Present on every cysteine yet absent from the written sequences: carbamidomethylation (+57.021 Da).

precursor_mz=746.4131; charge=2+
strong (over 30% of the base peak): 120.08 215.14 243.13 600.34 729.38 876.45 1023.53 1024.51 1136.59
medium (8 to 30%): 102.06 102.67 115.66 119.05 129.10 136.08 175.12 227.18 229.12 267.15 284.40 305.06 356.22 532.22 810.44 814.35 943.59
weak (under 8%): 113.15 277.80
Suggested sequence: ELILFFEPTLNR 0.99
Mods: none | Chemical formula: C71H110N16O19 | Monoisotopic mass: 1490.8133 Da | Precursor mass error: -1.1 ppm | Backbone bonds with an ion: 7 of 11 | Protein: MAP kinase phosphatase (mkpA, Q9GV71)
Assigned peaks: a1 (102.06), F immonium (120.08), y1 (175.12), a2 (215.14), int LI (227.18), b2 (243.13), b3 (356.22), y5 (600.34), y6 (729.38), y7 (876.45), y8 (1023.53), y9 (1136.59)

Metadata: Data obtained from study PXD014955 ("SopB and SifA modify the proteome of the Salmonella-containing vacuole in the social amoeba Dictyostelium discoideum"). The study covers Dictyostelium discoideum and Salmonella enterica subsp. enterica serovar Typhimurium str. 14028S. Recorded for this sample: fraction: gel slice 2. The digest was prepared with trypsin. The instrument in this experiment was Q Exactive; ions were fragmented by HCD.